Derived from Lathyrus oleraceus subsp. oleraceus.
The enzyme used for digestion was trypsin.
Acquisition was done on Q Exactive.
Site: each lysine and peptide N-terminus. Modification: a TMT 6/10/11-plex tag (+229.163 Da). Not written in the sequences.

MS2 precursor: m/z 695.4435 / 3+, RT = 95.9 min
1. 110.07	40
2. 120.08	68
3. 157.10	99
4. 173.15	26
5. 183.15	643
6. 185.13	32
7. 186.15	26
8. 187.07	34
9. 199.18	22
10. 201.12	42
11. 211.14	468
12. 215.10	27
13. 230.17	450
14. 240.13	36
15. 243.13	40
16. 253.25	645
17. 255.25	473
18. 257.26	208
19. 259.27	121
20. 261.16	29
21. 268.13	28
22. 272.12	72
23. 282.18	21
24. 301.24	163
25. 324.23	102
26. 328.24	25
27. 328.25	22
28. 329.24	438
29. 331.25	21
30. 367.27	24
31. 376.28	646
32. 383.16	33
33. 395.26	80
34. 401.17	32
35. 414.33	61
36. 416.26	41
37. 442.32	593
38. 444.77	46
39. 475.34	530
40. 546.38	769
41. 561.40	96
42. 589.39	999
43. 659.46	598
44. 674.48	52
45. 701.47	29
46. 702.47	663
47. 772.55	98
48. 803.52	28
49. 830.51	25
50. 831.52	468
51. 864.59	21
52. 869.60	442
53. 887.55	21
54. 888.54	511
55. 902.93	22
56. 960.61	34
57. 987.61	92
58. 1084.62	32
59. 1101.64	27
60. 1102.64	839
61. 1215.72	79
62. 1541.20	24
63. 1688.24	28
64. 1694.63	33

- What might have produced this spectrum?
  VIFIEGVDIPIIAVK
Certainty: confident, 99%

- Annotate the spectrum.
  376.28 [y(1)], 475.34 [y(2)], 546.38 [y(3)], 659.46 [y(4)], 772.55 [y(5)], 869.60 [y(6)], 329.24 [b(1)], 442.32 [b(2)], 589.39 [b(3)], 702.47 [b(4)], 831.52 [b(5)], 888.54 [b(6)], 987.61 [b(7)], 1102.64 [b(8)], 1215.72 [b(9)], 1084.62 [b(8)-H2O], 301.24 [a(1)], 414.33 [a(2)], 561.40 [a(3)], 674.48 [a(4)], 803.52 [a(5)], 157.10 [GV internal], 183.15 [IP-CO internal], 185.13 [IA internal], 187.07 [EG internal], 211.14 [IP internal], 215.10 [VD internal], 243.13 [IE internal], 261.16 [IF internal], 272.12 [GVD internal], 324.23 [IPI internal], 395.26 [PIIA internal], 401.17 [EGVD internal], 120.08 [immonium F], 230.17 [intact tag]

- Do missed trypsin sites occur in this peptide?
  None were missed.

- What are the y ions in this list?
  y1, y2, y3, y4, y5 and y6.